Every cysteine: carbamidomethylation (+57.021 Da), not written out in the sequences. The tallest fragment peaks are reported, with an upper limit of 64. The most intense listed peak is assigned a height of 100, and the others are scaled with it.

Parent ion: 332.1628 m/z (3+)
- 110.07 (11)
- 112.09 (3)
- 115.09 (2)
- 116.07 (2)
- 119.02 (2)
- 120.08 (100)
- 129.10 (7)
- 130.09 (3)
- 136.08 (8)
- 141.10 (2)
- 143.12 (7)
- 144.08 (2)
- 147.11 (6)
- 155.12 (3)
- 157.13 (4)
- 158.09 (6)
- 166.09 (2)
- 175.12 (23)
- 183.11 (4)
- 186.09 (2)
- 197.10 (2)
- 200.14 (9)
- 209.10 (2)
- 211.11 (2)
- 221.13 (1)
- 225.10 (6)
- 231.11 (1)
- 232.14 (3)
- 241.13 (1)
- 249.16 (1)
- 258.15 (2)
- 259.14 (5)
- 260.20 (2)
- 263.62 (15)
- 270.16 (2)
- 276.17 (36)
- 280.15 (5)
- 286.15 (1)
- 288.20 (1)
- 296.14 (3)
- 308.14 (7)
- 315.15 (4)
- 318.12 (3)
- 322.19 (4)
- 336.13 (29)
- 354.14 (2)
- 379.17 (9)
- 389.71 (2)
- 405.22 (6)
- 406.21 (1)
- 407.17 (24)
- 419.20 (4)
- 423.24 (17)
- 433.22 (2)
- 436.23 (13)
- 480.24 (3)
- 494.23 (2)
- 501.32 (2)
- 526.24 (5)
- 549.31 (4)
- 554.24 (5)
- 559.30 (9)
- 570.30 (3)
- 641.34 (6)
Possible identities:
1) ESHAFFTR - 0.99
PTMs: none; Formula: C45H63N13O13; Theoretical neutral mass: 993.4668 Da; Cleavages seen: 7 of 7; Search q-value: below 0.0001; Protein: Cochlin (COCH, O43405); Location: 518-525; Organism: Homo sapiens
Labelled peaks:
- 110.07: immonium H
- 112.09: immonium R-NH3
- 120.08: immonium F
- 158.09: y1-NH3+
- 175.12: y1+
- 197.10: internal SH-CO
- 209.10: internal HA
- 225.10: internal SH
- 258.15: y2-H2O+
- 259.14: y2-NH3+
- 276.17: y2+
- 296.14: internal SHA
- 336.13: b3-H2O+
- 354.14: b3+
- 389.71: y6++
- 405.22: y3-H2O+
- 406.21: y3-NH3+
- 407.17: b4-H2O+
- 423.24: y3+
- 433.22: y7++
- 554.24: b5-H2O+
- 570.30: y4+
- 641.34: y5+

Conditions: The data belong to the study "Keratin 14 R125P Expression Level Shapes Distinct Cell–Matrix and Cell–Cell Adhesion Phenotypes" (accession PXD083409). The sample derives from Homo sapiens. Sample details: material: integrin adhesion complexes from keratinocytes; time: 72 h culture; extract: DTBP-crosslinked integrin adhesion complex isolation, in-gel trypsin digestion. The proteins had been digested by trypsin. Acquired on Q Exactive HF.